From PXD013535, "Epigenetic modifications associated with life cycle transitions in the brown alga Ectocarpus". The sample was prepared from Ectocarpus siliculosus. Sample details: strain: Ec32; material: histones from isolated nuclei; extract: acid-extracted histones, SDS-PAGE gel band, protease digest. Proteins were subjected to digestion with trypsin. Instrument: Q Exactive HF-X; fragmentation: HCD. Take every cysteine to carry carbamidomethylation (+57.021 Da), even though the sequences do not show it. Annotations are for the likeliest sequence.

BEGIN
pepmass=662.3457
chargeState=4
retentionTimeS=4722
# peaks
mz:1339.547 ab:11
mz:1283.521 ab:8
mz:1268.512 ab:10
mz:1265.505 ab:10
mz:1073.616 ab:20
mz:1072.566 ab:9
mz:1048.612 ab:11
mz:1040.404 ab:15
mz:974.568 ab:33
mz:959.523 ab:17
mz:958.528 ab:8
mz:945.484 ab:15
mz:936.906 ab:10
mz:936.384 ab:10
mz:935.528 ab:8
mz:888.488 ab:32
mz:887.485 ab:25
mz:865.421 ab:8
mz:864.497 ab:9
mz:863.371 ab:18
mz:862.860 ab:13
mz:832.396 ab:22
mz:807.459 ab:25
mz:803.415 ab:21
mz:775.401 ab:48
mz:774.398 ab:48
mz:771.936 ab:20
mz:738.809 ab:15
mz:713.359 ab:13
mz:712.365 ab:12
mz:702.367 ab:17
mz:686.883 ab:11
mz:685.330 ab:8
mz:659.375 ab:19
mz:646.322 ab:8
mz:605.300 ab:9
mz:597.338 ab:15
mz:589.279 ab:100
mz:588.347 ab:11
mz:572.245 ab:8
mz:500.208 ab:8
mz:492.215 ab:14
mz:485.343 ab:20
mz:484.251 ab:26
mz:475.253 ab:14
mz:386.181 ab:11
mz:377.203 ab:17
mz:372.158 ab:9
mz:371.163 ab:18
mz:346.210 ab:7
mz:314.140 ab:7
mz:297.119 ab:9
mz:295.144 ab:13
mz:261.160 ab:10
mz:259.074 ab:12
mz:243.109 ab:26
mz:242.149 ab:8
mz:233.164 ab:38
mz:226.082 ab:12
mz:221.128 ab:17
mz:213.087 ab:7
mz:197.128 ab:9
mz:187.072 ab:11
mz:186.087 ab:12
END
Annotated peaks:
- y4, 485.343
- b4, 492.215
- b5, 605.300
- y12++, 686.883
- y14++, 771.936
- y15++, 807.459
- y8, 974.568
- y9, 1073.616
Best match: FSQELADGANAGLNNAVGW[+3.9949]LEPIKK
ID confidence: unlikely, 35%
Neutral mass: 2645.354 Da